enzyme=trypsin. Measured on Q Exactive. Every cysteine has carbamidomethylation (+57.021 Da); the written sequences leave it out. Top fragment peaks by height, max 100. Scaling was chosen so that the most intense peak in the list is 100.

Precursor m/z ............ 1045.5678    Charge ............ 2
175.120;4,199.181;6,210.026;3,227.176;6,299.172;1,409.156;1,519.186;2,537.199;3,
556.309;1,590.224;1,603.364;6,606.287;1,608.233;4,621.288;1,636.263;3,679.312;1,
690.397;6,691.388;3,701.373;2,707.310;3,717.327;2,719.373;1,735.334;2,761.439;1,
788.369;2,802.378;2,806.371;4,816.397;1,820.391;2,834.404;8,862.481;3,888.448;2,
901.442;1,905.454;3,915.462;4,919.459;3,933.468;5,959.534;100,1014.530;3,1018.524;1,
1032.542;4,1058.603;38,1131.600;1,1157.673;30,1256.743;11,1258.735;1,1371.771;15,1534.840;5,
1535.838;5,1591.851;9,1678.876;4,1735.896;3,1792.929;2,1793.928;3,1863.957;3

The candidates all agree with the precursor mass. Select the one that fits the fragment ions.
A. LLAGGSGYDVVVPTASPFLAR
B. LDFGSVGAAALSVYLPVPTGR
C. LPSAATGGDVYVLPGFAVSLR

A, peptide LLAGGSGYDVVVPTASPFLAR. Number of matched b and y ions: 23 for A, 1 for B and 2 for C.

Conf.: 0.99
Matched peaks: 175.120 -> y1, 603.364 -> y5, 690.397 -> y6, 761.439 -> y7, 862.481 -> y8, 959.534 -> y9, 1058.603 -> y10, 1157.673 -> y11, 1256.743 -> y12, 1371.771 -> y13, 1534.840 -> y14, 1591.851 -> y15, 1678.876 -> y16, 1735.896 -> y17, 1792.929 -> y18, 1863.957 -> y19, 227.176 -> b2, 556.309 -> b7, 719.373 -> b8, 834.404 -> b9, 933.468 -> b10, 1032.542 -> b11, 1131.600 -> b12, 888.448 -> y18-NH3 2+, 701.373 -> b8-H2O, 816.397 -> b9-H2O, 915.462 -> b10-H2O, 1014.530 -> b11-H2O, 199.181 -> a2, 299.172 -> internal LAGG, 1535.838 -> y14 13C, 1793.928 -> y18 13C